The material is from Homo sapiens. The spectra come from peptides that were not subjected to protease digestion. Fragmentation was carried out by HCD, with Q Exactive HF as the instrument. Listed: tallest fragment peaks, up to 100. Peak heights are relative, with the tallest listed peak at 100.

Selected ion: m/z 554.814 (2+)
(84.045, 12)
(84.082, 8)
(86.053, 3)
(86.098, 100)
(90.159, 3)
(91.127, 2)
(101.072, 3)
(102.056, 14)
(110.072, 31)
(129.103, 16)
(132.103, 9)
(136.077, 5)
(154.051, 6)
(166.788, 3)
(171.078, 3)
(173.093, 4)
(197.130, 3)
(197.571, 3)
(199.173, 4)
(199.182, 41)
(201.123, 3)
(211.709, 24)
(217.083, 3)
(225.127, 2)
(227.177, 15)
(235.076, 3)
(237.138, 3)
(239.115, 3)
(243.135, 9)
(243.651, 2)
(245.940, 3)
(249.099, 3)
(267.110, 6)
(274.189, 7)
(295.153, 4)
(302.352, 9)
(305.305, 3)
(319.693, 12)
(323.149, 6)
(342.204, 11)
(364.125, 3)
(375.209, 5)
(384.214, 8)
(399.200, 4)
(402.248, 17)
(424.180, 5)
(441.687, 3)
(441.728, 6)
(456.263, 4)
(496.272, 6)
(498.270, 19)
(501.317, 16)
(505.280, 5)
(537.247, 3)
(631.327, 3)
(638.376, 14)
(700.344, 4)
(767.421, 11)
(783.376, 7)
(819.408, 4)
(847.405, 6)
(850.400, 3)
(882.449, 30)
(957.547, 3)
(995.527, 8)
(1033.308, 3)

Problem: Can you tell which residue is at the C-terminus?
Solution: V, valine.

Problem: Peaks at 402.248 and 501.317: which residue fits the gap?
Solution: The spacing comes out at 99.069. That corresponds to valine (V), residue mass 99.068.

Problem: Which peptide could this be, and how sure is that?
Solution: ILDEHVQRV
Confidence: near certain
Other candidates: none

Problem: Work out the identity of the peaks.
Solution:
imm E-H2O: 84.045
imm L/I: 86.098
imm Q: 101.072
imm E: 102.056
imm H: 110.072
a2: 199.182
b2: 227.177
HV internal: 237.138
EH-CO internal: 239.115
EH-H2O internal: 249.099
EH internal: 267.110
y2: 274.189
y5^2: 319.693
b3: 342.204
y6-H2O^2: 375.209
y6^2: 384.214
y3: 402.248
y7^2: 441.728
b8^2: 496.272
y8^2: 498.270
y4: 501.317
y5: 638.376
y6: 767.421
y7: 882.449
y8: 995.527

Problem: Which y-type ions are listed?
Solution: y2, y3, y4, y5, y6, y7 and y8.

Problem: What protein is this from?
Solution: Axin-1 (AXIN1, O15169), residues 470 to 478.

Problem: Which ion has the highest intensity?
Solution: What appears at m/z 86.098 is imm L/I, namely the immonium ion of leucine or isoleucine.

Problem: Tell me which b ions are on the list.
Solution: b2, b3 and b8.